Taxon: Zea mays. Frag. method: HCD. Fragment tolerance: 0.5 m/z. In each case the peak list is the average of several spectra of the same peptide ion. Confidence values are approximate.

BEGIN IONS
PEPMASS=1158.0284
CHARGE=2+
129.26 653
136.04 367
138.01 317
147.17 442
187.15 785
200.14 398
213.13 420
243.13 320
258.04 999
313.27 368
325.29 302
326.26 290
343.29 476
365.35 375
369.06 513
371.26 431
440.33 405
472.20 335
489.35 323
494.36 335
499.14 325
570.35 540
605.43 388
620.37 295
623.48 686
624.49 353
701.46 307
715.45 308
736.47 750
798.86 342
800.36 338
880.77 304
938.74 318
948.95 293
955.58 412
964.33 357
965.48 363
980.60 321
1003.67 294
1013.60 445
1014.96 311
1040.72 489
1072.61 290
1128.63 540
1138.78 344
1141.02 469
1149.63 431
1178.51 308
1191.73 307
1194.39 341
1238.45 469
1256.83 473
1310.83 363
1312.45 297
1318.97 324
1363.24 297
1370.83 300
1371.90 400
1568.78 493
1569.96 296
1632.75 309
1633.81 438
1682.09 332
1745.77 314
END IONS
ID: GEALQAIDM(+15.99)NQDNYLEEAFK
Conf.: 99%
Modifications: oxidation on M9
Chemical formula: C99H151N25O37S
Calculated monoisotopic mass: 2314.0423 Da
Share of listed intensity explained: 38%
Cleavages seen: 14 of 19
Order not fixed by the main ion series: G1-E2, Q5-A6, D8-M9, N13-Y14, A18-F19
Fragment matches: y1 147.17 | y3 365.35 | y4 494.36 | y5 623.48 | y6 736.47 | y8 1013.60 | y9 1128.63 | y10 1256.83 | y11 1370.83 | y13 1632.75 | y14 1745.77 | b2 187.15 | b3 258.04 | b4 371.26 | b6 570.35 | y1-H2O 129.26 | a4 343.29 | Imm-Y 136.04 | y5 iso1 624.49